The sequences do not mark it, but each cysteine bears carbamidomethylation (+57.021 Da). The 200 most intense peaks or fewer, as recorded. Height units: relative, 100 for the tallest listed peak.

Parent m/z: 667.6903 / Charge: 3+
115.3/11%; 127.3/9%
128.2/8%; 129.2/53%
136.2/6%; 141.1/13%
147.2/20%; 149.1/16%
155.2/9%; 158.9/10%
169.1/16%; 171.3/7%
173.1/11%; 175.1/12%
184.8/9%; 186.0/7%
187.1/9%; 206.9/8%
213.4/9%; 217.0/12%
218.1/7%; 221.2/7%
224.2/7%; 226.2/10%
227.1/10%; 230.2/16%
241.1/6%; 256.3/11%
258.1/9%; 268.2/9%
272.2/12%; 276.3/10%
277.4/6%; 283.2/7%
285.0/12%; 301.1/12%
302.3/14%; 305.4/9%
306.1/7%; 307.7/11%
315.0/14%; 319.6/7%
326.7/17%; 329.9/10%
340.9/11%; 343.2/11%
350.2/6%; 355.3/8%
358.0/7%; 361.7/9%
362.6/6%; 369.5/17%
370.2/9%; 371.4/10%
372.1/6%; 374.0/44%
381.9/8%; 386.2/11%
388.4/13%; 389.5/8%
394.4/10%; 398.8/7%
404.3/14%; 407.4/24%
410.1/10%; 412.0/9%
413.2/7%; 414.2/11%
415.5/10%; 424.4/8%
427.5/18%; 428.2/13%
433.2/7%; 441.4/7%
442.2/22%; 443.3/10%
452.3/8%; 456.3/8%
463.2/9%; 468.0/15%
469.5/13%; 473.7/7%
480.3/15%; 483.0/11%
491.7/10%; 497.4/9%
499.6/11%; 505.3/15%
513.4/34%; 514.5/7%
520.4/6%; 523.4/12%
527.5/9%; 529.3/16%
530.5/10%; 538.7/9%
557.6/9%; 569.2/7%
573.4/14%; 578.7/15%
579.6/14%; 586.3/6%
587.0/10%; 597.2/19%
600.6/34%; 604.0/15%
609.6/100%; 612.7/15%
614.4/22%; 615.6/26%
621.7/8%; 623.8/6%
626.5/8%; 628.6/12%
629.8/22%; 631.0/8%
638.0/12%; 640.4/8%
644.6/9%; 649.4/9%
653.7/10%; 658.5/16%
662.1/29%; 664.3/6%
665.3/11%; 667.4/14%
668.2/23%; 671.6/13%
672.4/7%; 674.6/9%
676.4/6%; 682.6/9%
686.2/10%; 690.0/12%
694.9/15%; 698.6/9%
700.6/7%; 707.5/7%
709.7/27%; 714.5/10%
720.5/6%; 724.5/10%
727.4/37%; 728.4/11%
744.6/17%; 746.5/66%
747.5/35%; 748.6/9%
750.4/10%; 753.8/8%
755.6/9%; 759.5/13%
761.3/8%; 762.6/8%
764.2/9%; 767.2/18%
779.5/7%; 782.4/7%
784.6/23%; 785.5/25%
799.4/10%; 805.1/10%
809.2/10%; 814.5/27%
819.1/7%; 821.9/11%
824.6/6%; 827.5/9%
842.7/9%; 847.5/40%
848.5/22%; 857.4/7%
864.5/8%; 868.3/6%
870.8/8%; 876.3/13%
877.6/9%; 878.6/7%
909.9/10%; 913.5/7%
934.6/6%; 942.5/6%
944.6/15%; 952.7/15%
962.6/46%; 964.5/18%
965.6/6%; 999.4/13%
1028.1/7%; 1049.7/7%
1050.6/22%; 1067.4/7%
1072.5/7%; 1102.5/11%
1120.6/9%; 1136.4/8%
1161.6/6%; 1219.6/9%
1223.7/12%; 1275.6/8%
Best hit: TKIVATLGPASDTPEMIEK (0.99)
Precursor error: -0.5 ppm | Share of listed intensity explained: 27% | Cleavages seen: 14 of 18 | From protein: Pyruvate kinase (pyk, A0A1S1P7P5) | Protein positions: 7-25 | Protein's organism: Methylorubrum extorquens | Precursor neutral mass: 2000.049 Da | Order not shown by the fragments: T1-K2, V4-A5, E15-I17
Labelled peaks:
y1-H2O 129.2
y1 147.2
b2 230.2
y2 276.3
b3 343.2
y6^2 374.0
b9^2 441.4
b5 513.4
b5+i 514.5
y11-H2O^2 600.6
y11^2 609.6
b6 614.4
y12^2 638.0
y5 649.4
b7 727.4
b7+i 728.4
y6 746.5
y6+i 747.5
b8 784.6
y7 847.5
y7+i 848.5
b10 952.7
y8 962.6
y9 1049.7
y10 1120.6

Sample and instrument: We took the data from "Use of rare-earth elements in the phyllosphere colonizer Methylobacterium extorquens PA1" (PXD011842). Species: Methylorubrum extorquens PA1. Sample details: strain: PA1; material: bacterial cells. enzyme=trypsin. Instrument: Orbitrap Fusion (fragmentation by HCD). MS2 resolution: low (0.5 m/z tolerance).